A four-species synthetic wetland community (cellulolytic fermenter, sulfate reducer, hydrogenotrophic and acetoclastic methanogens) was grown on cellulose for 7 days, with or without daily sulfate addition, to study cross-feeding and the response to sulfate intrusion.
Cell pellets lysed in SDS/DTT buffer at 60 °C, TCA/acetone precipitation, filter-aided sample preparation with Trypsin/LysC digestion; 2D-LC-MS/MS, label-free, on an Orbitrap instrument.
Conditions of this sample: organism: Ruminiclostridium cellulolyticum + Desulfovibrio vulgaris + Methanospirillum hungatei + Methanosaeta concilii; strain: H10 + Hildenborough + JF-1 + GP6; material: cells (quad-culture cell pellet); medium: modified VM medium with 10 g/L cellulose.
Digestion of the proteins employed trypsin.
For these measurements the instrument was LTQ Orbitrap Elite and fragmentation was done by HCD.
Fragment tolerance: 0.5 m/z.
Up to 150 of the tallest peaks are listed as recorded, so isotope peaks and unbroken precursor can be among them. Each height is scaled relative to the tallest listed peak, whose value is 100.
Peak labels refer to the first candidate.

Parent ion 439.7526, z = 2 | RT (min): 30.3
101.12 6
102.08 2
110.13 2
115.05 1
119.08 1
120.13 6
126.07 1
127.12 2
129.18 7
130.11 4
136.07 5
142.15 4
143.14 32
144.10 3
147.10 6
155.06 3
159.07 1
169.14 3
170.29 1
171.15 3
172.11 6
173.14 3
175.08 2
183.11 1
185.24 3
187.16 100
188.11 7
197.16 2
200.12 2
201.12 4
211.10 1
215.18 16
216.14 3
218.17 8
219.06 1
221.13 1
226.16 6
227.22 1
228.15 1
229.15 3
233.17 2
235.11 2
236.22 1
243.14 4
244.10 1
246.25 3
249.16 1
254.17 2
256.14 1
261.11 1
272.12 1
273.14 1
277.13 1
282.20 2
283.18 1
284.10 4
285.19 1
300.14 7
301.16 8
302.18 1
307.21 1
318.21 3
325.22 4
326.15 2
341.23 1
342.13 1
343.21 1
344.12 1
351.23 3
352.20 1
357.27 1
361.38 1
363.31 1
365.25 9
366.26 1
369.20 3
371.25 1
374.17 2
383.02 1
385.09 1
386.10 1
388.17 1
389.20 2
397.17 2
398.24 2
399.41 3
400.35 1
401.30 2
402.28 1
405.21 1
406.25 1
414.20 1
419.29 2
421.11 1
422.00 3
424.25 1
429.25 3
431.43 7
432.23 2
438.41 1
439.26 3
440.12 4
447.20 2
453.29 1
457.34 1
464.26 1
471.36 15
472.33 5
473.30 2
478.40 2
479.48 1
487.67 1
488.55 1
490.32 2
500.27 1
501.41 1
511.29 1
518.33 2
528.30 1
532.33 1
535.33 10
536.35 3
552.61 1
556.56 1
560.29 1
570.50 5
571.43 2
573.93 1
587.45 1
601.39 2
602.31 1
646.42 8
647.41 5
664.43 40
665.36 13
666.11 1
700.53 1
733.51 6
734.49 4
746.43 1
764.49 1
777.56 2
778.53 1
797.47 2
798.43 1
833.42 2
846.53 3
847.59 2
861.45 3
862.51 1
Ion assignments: 147.10 -> y1, 218.17 -> y2, 365.25 -> y3, 535.33 -> y5, 664.43 -> y6, 777.56 -> y7, 215.18 -> b2, 401.30 -> b4, 129.18 -> y1-18, 201.12 -> y2-17, 646.42 -> y6-18, 187.16 -> a2, 120.13 -> imm(F), 366.26 -> y3 iso1, 536.35 -> y5 iso1, 665.36 -> y6 iso1, 778.53 -> y7 iso1
Match: TIEGLFAK (99%)
Mods: none | Formula: C41H67N9O12 | Backbone bonds with an ion: 7 of 7 | From protein: Cysteine desulfurase IscS (iscS, B8I3D7) | Residues: 273-280 | Protein's organism: Ruminiclostridium cellulolyticum